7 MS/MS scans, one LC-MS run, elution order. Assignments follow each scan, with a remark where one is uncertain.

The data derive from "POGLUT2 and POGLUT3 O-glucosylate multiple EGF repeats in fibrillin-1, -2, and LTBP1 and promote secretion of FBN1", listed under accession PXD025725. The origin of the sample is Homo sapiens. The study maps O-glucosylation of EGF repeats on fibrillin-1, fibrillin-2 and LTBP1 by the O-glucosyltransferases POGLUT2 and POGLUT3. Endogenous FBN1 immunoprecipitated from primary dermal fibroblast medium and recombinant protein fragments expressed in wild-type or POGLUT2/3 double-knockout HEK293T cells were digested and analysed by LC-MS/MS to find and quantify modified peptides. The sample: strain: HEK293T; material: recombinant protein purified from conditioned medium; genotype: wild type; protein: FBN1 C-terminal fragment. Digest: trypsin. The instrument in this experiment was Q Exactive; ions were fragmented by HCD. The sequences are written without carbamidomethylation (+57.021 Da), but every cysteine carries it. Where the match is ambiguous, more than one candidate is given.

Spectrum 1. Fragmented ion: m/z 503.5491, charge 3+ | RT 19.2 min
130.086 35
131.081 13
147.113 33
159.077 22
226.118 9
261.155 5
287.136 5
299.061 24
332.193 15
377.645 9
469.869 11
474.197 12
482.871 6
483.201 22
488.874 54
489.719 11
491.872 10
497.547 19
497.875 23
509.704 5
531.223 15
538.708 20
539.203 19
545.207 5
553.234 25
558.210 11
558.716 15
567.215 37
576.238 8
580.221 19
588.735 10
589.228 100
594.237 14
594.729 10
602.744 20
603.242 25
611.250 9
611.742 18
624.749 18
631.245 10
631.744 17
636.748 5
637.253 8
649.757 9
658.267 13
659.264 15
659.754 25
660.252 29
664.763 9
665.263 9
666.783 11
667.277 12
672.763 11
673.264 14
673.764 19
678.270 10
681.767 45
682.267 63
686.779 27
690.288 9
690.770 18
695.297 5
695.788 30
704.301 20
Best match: TGQAPGFTYTDANK and a calcium ion in place of two protons (+37.947 Da), position not fixed by the fragments 0.90
Protein: Cytochrome c (CYCS, P00004)
Measured neutral mass: 1507.625 Da
Labelled peaks: 130.086 = y1-NH3 | 131.081 = y2²⁺ | 147.113 = y1 | 159.077 = b2 | 226.118 = APG internal | 261.155 = y2 | 287.136 = b3 | 332.193 = y3 | 469.869 = y13³⁺ | 497.547 = parent-H2O³⁺ | 497.875 = parent-NH3³⁺ | 576.238 = y10²⁺ | 602.744 = y11-H2O²⁺ | 603.242 = y11-NH3²⁺ | 666.783 = y12-H2O²⁺ | 667.277 = y12-NH3²⁺ | 695.297 = y13-H2O²⁺ | 695.788 = y13-NH3²⁺ | 704.301 = y13²⁺

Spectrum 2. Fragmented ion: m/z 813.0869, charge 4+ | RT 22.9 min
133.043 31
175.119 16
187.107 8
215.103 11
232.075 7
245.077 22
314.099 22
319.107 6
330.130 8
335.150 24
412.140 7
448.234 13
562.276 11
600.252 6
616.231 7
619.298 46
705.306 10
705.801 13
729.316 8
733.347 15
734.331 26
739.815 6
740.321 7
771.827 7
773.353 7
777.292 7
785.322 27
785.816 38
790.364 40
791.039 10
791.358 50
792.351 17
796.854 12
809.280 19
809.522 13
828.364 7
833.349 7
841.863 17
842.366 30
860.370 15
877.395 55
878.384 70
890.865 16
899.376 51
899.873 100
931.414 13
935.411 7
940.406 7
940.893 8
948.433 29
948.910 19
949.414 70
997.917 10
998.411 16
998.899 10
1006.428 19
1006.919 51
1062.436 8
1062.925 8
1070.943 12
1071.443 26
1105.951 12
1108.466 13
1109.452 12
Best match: CNHGFILSHNNDCIDVDECASGN[Deamidated]GNLCR 0.75 or CNHGFILSHNNDCIDVDECASGNGNLCR via the M+1 peak 0.05 or CNHGFILSHN[Deamidated]NDCIDVDECASGNGNLCR 0.05 or CNHGFILSHNN[Deamidated]DCIDVDECASGNGNLCR 0.05
Protein: Fibrillin-1 (FBN1, P35555)
Measured neutral mass: 3248.318 Da
Labelled peaks for the leading candidate: 133.043 = a1 | 175.119 = y1 | 187.107 = DV-CO internal | 215.103 = DV internal | 232.075 = CA internal | 245.077 = DE internal | 319.107 = CAS internal | 330.130 = DVD internal | 335.150 = y2 | 412.140 = b3 | 448.234 = y3 | 562.276 = y4 | 616.231 = b5 | 619.298 = y5 | 705.306 = b12²⁺ | 729.316 = b6 | 734.331 = y6 | 785.322 = b13²⁺ | 785.816 = b13²⁺ iso1 | 833.349 = b14-NH3²⁺ | 841.863 = b14²⁺ | 842.366 = b14²⁺ iso1 | 860.370 = y8-H2O | 878.384 = y8 | 890.865 = b15-NH3²⁺ | 899.376 = b15²⁺ | 899.873 = b15²⁺ iso1 | 931.414 = y9-H2O | 940.406 = b16-NH3²⁺ | 948.910 = b16²⁺ | 949.414 = y9 | 997.917 = b17-NH3²⁺ | 998.411 = b17-NH3²⁺ iso1 | 1006.428 = b17²⁺ | 1062.436 = b18-NH3²⁺ | 1070.943 = b18²⁺ | 1071.443 = b18²⁺ iso1 | 1109.452 = y10

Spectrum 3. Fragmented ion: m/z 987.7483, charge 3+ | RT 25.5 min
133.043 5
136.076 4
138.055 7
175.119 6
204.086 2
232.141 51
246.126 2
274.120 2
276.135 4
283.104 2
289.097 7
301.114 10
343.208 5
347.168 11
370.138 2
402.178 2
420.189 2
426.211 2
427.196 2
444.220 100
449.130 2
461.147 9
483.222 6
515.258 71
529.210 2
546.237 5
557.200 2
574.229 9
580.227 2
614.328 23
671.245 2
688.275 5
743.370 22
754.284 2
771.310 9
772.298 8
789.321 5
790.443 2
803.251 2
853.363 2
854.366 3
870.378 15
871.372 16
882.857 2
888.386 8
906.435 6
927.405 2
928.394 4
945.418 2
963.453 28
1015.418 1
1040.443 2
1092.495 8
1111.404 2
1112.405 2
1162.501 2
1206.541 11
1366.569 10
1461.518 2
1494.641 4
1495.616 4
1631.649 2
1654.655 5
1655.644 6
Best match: N[Deamidated]GQCINTVGSFQCQCNEGYEVAPDGR 0.75 or NGQ[Deamidated]CINTVGSFQCQCNEGYEVAPDGR 0.20
Protein: Fibrillin-1 (FBN1, P35555)
Measured neutral mass: 2960.223 Da
Labelled peaks for the leading candidate: 133.043 = imm. C(cam) | 136.076 = imm. Y | 175.119 = y1 | 232.141 = y2 | 246.126 = CI-CO internal | 274.120 = CI internal | 276.135 = FQ internal | 283.104 = b3-H2O | 289.097 = QC internal | 301.114 = b3 | 347.168 = y3 | 402.178 = QCI internal | 420.189 = GSFQ internal | 426.211 = y4-H2O | 427.196 = y4-NH3 | 444.220 = y4 | 449.130 = CQC internal | 461.147 = b4 | 515.258 = y5 | 546.237 = a5 | 557.200 = b5-NH3 | 574.229 = b5 | 614.328 = y6 | 671.245 = b6-NH3 | 688.275 = b6 | 743.370 = y7 | 771.310 = b7-H2O | 772.298 = b7-NH3 | 789.321 = b7 | 870.378 = b8-H2O | 882.857 = y15-H2O²⁺ | 888.386 = b8 | 906.435 = y8 | 927.405 = b9-H2O | 928.394 = b9-NH3 | 945.418 = b9 | 963.453 = y9 | 1015.418 = b10-NH3 | 1092.495 = y10 | 1206.541 = y11 | 1366.569 = y12 | 1494.641 = y13 | 1654.655 = y14

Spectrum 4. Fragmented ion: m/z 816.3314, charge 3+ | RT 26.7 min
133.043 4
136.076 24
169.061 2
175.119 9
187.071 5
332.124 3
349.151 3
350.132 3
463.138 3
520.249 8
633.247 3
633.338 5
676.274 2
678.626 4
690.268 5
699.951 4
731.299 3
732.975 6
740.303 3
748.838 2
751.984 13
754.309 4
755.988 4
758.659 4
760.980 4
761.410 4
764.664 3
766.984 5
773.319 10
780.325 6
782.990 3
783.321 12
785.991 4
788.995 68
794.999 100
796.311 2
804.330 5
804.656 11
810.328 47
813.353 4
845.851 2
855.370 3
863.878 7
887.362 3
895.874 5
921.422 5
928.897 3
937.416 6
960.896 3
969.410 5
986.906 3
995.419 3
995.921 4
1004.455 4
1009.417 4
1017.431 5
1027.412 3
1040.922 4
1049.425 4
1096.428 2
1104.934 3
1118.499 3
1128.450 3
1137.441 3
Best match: EGYCFTEVLQNM[Oxidation]CQIGSSNR and a calcium ion in place of two protons (+37.947 Da), position not fixed by the fragments 0.40 or another sequence or form 0.60
Measured neutral mass: 2445.972 Da
Labelled peaks: 133.043 = imm. C(cam) | 136.076 = imm. Y | 169.061 = b2-H2O | 175.119 = y1 | 187.071 = b2 | 332.124 = b3-H2O | 350.132 = b3 | 520.249 = y5 | 633.338 = y6 | 699.951 = y17³⁺ | 754.309 = y18³⁺ | 773.319 = y19³⁺ | 794.999 = parent-CH4SO³⁺ | 810.328 = parent-H2O³⁺ | 863.878 = y15-CH4SO²⁺ | 887.362 = y15-NH3²⁺ | 895.874 = y15²⁺ | 921.422 = y8 | 937.416 = y16-CH4SO²⁺ | 960.896 = y16-NH3²⁺ | 969.410 = y16²⁺ | 1004.455 = y9-CH4SO | 1017.431 = y17-CH4SO²⁺ | 1040.922 = y17-NH3²⁺ | 1049.425 = y17²⁺ | 1118.499 = y10-CH4SO | 1137.441 = b9

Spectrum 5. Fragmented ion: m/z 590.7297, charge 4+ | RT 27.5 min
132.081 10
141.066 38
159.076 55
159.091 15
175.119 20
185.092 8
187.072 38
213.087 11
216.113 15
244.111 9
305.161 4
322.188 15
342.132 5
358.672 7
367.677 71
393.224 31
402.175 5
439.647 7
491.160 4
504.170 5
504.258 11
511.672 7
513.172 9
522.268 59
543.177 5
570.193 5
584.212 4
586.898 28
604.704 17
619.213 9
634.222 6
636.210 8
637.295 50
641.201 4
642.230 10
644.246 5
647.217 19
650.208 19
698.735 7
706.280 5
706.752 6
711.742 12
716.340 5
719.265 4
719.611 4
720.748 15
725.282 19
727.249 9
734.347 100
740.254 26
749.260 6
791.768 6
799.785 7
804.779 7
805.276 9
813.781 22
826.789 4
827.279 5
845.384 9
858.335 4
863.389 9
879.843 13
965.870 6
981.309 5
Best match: GEGWGDPCELCPTEPDEAFR with a calcium ion in place of two protons (+37.947 Da) (unlocalised) 0.90
Protein: Fibrillin-1 (FBN1, P35555)
Measured neutral mass: 2358.890 Da
Labelled peaks: 159.076 = a2 | 159.091 = imm. W | 175.119 = y1 | 185.092 = DP-CO internal | 187.072 = b2 | 213.087 = DP internal | 305.161 = y2-NH3 | 322.188 = y2 | 342.132 = EPD internal | 358.672 = y6-H2O²⁺ | 367.677 = y6²⁺ | 393.224 = y3 | 504.258 = y4-H2O | 522.268 = y4 | 584.212 = b6-H2O | 637.295 = y5 | 716.340 = y6-H2O | 734.347 = y6 | 845.384 = y7-H2O | 863.389 = y7 | 879.843 = y14²⁺ | 965.870 = y16²⁺

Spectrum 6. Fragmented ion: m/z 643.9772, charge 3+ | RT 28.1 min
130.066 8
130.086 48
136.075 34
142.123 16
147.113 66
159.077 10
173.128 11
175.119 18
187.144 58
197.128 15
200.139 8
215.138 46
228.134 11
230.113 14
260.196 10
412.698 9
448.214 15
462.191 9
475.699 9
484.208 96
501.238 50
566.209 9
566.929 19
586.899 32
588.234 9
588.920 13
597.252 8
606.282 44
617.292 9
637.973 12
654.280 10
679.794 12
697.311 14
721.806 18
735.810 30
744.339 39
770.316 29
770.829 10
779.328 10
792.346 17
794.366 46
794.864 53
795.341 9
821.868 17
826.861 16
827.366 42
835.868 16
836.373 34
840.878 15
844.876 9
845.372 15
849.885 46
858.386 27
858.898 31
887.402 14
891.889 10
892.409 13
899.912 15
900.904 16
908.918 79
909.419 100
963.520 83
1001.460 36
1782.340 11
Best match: ITQTAEGLDPENYLSIK with a calcium ion in place of two protons (+37.947 Da) (unlocalised) 0.40 or another sequence or form 0.60
Measured neutral mass: 1928.910 Da
Labelled peaks: 130.086 = y1-NH3 | 136.075 = imm. Y | 147.113 = y1 | 187.144 = a2 | 197.128 = b2-H2O | 215.138 = b2 | 260.196 = y2 | 606.282 = y16³⁺ | 617.292 = PENYL internal | 637.973 = parent-H2O³⁺ | 794.366 = y14²⁺ | 794.864 = y14²⁺ iso1 | 849.885 = y15-NH3²⁺ | 858.386 = y15²⁺ | 899.912 = y16-H2O²⁺ | 908.918 = y16²⁺ | 909.419 = y16²⁺ iso1 | 963.520 = y8

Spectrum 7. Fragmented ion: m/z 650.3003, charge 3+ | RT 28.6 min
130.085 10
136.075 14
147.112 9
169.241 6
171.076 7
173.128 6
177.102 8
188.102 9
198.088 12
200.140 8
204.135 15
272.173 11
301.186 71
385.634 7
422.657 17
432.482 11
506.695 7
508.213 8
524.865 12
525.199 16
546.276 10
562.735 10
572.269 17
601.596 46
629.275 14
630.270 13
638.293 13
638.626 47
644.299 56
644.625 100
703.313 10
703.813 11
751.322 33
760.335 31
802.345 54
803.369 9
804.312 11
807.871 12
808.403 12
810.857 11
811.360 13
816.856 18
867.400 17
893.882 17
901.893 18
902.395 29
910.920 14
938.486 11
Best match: QSTLNFDSPLYVGGMPGK with a potassium ion in place of a proton (+37.956 Da) (unlocalised) 0.90
Protein: Slit homolog 2 protein (SLIT2, O94813)
Measured neutral mass: 1947.879 Da
Labelled peaks: 130.085 = y1-NH3 | 136.075 = imm. Y | 147.112 = y1 | 188.102 = a2 | 198.088 = b2-H2O | 204.135 = y2 | 301.186 = y3 | 644.299 = parent-H2O³⁺ | 644.625 = parent-NH3³⁺ | 703.313 = y13²⁺ | 703.813 = y13²⁺ iso1 | 751.322 = y14-H2O²⁺ | 760.335 = y14²⁺ | 807.871 = y15-H2O²⁺ | 808.403 = y8 | 867.400 = y16²⁺ | 902.395 = y17-NH3²⁺ | 910.920 = y17²⁺